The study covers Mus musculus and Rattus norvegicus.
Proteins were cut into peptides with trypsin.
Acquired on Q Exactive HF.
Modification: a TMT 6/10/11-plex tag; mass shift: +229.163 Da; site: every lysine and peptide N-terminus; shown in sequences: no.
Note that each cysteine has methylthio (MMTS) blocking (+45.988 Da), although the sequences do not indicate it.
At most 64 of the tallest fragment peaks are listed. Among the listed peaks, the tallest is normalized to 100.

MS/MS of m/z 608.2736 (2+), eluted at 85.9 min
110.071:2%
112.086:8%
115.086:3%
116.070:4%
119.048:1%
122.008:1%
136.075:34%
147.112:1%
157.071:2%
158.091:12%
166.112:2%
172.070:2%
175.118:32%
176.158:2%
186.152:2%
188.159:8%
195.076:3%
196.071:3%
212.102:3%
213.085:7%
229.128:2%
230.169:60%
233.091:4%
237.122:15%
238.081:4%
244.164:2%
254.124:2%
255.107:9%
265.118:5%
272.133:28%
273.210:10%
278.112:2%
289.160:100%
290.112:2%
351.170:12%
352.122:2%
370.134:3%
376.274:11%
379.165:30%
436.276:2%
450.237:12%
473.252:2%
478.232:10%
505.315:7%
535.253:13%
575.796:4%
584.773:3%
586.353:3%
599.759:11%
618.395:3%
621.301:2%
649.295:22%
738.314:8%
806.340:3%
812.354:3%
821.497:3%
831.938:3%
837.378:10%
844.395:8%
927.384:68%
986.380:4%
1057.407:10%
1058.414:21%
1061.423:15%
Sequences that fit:
* CVGNYDNR | 99%
Elemental formula: C46[13C]4H79N14[15N]O16S2
Monoisotopic mass: 1214.5375 Da
Intensity explained: 70%
Backbone bonds with an ion: 7 of 7
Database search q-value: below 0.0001
Peak assignments: 175.118 -> y1 | 289.160 -> y2 | 738.314 -> y6 | 837.378 -> y7 | 379.165 -> b1 | 478.232 -> b2 | 535.253 -> b3 | 649.295 -> b4 | 812.354 -> b5 | 927.384 -> b6 | 158.091 -> y1-NH3 | 272.133 -> y2-NH3 | 351.170 -> a1 | 450.237 -> a2 | 621.301 -> a4 | 599.759 -> prec-NH3^2 | 172.070 -> internal-GN | 278.112 -> internal-NY | 112.086 -> R-NH3 immonium | 136.075 -> Y immonium | 230.169 -> intact tag